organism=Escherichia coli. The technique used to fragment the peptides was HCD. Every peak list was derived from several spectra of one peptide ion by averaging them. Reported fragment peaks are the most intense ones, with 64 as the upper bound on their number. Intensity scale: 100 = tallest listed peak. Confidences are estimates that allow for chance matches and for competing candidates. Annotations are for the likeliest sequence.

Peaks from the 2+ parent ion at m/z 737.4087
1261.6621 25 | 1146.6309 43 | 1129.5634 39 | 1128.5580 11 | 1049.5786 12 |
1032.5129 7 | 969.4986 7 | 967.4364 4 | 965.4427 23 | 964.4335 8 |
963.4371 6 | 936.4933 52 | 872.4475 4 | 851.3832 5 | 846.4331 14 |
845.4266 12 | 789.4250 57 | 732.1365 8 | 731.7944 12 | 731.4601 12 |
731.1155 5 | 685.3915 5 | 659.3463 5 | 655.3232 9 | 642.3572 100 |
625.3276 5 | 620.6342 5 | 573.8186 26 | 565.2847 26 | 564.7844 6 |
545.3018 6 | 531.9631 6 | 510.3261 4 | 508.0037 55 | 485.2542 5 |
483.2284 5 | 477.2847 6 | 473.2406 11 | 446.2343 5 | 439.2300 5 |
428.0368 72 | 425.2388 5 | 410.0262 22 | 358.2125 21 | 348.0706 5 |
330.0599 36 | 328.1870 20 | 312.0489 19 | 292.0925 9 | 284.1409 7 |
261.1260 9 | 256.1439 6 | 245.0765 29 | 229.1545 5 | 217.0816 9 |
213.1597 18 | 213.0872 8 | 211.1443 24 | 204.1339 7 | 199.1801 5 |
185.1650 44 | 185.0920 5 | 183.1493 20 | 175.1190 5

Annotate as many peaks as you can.
204.13 y2 +GK
545.30 y6
642.36 y7 +P
789.43 y8 +F
936.49 y9 +F
1049.58 y10 +L
1146.63 y11 +P
573.82 y11++
1261.66 y12 +D
213.16 b2 +VI
328.19 b3 +D
425.24 b4 +P
685.39 b6 +LF
625.33 y7-NH3
185.17 a2
183.15 internal-PL-CO
185.09 internal-DP-CO
211.14 internal-PL
213.09 internal-DP
358.21 internal-PLF
439.23 internal-PGGNI
473.24 internal-DPLF
659.35 internal-PLFFPG

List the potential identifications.
VIDPLFFPGGNIGK
Assignment confidence: very high, 99%